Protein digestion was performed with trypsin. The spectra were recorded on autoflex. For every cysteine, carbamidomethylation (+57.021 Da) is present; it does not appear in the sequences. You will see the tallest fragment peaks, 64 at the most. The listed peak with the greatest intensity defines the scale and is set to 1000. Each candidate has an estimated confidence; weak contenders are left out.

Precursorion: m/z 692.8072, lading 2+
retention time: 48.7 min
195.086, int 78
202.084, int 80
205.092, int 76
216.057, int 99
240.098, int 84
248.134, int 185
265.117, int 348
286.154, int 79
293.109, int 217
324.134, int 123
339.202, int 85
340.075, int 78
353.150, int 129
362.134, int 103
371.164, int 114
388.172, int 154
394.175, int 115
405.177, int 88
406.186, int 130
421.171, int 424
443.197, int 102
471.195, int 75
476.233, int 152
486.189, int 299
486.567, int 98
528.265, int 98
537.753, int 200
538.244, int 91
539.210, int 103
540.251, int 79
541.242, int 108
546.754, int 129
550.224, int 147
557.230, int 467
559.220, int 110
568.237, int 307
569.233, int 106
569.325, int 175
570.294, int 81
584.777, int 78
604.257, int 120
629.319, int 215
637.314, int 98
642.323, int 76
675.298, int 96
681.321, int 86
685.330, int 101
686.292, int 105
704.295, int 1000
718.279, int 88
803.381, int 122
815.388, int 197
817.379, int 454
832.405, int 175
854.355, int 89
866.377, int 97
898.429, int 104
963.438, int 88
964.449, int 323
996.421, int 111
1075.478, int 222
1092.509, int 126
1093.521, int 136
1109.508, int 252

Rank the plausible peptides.
YEQFIFADHTN [confident]

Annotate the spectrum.
a2 at 265.117 | b2 at 293.109 | y3-H2O at 353.150 | y3 at 371.164 | int EQF at 405.177 | b3 at 421.171 | int FADH at 471.195 | y4 at 486.189 | y9-H2O++ at 537.753 | y9-NH3++ at 538.244 | y5-H2O at 539.210 | y9++ at 546.754 | b4-H2O at 550.224 | y5 at 557.230 | b4 at 568.237 | b5 at 681.321 | y6-H2O at 686.292 | y6 at 704.295 | y7 at 817.379 | y8 at 964.449 | b8-H2O at 996.421 | y9-NH3 at 1075.478 | y9 at 1092.509 | y9 isotope at 1093.521

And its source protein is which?
Protein Niban 1 (NIBAN1, Q9BZQ8), residues 523 to 533.

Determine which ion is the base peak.
What appears at m/z 704.295 is y6, namely the last 6 residues (FADHTN), charge 1+.